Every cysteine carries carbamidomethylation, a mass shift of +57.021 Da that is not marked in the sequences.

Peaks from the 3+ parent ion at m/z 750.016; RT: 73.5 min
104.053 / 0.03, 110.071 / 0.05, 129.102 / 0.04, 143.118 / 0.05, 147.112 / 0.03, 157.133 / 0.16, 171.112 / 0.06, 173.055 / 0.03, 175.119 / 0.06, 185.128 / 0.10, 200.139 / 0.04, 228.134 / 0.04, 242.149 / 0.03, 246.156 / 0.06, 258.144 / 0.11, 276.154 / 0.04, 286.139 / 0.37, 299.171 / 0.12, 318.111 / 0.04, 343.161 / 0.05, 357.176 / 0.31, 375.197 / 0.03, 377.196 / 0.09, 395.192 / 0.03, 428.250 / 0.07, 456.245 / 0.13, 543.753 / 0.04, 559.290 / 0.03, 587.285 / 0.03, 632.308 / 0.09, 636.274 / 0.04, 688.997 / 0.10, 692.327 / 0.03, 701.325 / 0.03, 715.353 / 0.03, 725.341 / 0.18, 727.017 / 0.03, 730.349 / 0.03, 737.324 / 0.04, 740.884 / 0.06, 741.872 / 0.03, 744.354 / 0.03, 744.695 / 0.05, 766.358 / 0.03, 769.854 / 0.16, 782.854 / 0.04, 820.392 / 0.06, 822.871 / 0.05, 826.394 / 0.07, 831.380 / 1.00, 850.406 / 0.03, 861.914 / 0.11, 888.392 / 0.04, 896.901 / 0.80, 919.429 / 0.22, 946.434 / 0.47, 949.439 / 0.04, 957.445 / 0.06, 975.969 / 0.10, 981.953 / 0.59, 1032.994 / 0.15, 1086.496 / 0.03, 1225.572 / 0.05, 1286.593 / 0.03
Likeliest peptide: DGIAVMPDADRGAELTGSDMAR (firm)
Mods: none
Calculated monoisotopic mass: 2247.0260 Da
Matched intensity: 69%
Bonds covered: 14 of 21
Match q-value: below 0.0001
Neutral mass: 2247.026 Da
Order not shown by the fragments: D1-G2, A9-D10, R11-E14, G17-D19
Peak identities:
| m/z | ion |
|---|---|
| 104.053 | imm(M) |
| 143.118 | int(GI-CO) |
| 171.112 | int(GI) |
| 173.055 | b2 |
| 175.119 | y1 |
| 242.149 | int(GIA) |
| 246.156 | y2 |
| 258.144 | a3 |
| 286.139 | b3 |
| 318.111 | int(DMA) |
| 357.176 | b4 |
| 377.196 | y3 |
| 428.250 | a5 |
| 456.245 | b5 |
| 559.290 | a6 |
| 587.285 | b6 |
| 632.308 | y12^2 |
| 636.274 | y6 |
| 725.341 | y14^2 |
| 737.324 | y7 |
| 782.854 | y15^2 |
| 822.871 | y16-NH3^2 |
| 826.394 | b17-H2O^2 |
| 831.380 | y16^2 |
| 850.406 | y8 |
| 888.392 | y17-NH3^2 |
| 896.901 | y17^2 |
| 946.434 | y18^2 |
| 981.953 | y19^2 |
Likely interfering peptide: ALNLDAIHDTVHEMAKDEAR (3+, m/z 750.37): b2 185.128, b3 299.171, y3 375.197, y7 820.392, y8 949.439, y9 1086.496

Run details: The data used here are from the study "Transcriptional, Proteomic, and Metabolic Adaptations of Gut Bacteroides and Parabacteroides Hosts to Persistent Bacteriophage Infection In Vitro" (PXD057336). The peptides come from proteins digested with trypsin. Fragment spectra were generated by HCD and measured on Orbitrap Exploris 480.